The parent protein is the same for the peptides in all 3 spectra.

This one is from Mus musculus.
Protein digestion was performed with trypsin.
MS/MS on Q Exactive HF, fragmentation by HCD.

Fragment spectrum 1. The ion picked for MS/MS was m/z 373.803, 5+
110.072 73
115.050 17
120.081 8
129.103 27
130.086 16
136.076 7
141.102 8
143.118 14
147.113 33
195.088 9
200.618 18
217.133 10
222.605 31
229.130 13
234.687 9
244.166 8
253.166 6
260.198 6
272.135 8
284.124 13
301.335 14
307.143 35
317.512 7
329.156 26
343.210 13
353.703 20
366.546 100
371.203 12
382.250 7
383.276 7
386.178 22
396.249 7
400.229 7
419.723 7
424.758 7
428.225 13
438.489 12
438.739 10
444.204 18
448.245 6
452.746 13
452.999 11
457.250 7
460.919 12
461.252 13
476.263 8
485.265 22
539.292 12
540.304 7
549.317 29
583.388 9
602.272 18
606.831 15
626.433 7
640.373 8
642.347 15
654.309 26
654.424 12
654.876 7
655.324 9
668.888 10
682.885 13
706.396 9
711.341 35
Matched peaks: 147.113: y1 +K | 307.143: y3 +GC | 444.204: y4 +H | 222.605: y4^2 | 602.272: y6 +SA | 549.317: y10^2 | 366.546: y10^3 | 606.831: y11^2 +D | 642.347: y12^2 +A | 460.919: y13^3 +P | 115.050: b2 +GG | 386.178: b4 +DR | 539.292: b16^3 | 129.103: y1-H2O | 130.086: y1-NH3 | 195.088: internal-HG | 272.135: internal-DR | 284.124: internal-PAD | 329.156: internal-GDR | 371.203: internal-DRV | 383.276: internal-LRI | 428.225: internal-GDRV | 110.072: imm. H | 461.252: y13^3+i
ID: GGDRVPADLRIISAHGCK
Confidence in the match: high

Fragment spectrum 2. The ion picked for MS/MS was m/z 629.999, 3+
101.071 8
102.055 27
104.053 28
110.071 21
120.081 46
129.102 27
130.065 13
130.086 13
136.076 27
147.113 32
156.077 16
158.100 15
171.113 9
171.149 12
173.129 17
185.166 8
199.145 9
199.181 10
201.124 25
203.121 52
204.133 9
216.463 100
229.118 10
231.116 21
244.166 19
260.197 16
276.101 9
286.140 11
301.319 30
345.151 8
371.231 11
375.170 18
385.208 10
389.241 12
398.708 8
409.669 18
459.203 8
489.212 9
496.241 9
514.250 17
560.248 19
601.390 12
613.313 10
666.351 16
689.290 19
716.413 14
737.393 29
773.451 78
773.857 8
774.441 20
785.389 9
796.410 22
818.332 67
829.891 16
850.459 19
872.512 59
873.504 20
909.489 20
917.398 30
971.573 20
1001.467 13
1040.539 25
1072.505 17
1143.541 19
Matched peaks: 147.113: y1 +K | 260.197: y2 +I | 389.241: y3 +E | 601.390: y5 +LV | 716.413: y6 +D | 773.451: y7 +G | 872.512: y8 +V | 971.573: y9 +V | 276.101: b2 +M[Oxidation]Q | 375.170: b3 +V | 489.212: b4 +N | 560.248: b5 +A | 689.290: b6 +E | 818.332: b7 +E | 917.398: b8 +V | 129.102: y1-H2O | 130.086: y1-NH3 | 371.231: y3-H2O | 286.140: internal-GDL | 385.208: internal-VGDL | 101.071: imm. Q | 102.055: imm. E | 104.053: imm. M
ID: M[Oxidation]QVNAEEVVVGDLVEIK
Confidence in the match: fairly high

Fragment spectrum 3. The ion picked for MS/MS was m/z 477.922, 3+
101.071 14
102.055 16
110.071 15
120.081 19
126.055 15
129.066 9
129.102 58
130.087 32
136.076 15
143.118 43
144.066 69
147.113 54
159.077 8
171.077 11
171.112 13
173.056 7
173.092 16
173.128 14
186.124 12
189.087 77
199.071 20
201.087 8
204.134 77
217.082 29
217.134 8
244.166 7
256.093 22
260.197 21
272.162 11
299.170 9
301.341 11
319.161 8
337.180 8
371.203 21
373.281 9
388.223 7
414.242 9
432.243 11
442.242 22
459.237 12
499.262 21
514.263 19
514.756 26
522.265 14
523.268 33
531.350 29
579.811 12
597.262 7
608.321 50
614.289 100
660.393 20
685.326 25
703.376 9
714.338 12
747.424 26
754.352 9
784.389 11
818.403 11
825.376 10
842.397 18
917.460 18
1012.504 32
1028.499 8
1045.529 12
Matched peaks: 147.113: y1 +K | 260.197: y2 +L | 373.281: y3 +L | 531.350: y5 +SA | 660.393: y6 +E | 747.424: y7 +S | 371.203: b3 +RDV | 442.242: b4 +A | 499.262: b5 +G | 614.289: b6 +D | 685.326: b7 +A | 129.102: y1-H2O | 130.087: y1-NH3 | 597.262: b6-NH3 | 754.352: b8-H2O | 414.242: a4 | 272.162: internal-SAL | 102.055: imm. E
ID: RDVAGDASESALLK
Confidence in the match: high
Another precursor seems to contribute: DTGIQVDRDLDGK (3+), giving 204.134: y2 | 217.082: b2 | 319.161: y3 | 432.243: y4 | 703.376: y6 | 818.403: y7 | 1045.529: y9

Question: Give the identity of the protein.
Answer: Sodium/potassium-transporting ATPase subunit alpha-3 (Atp1a3, Q6PIC6).

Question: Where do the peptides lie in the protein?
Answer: MQVNAEEVVVGDLVEIK (168-184), GGDRVPADLRIISAHGCK (185-202), RDVAGDASESALLK (435-448).

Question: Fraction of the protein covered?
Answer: 49 of 1013 residues, which is 5%.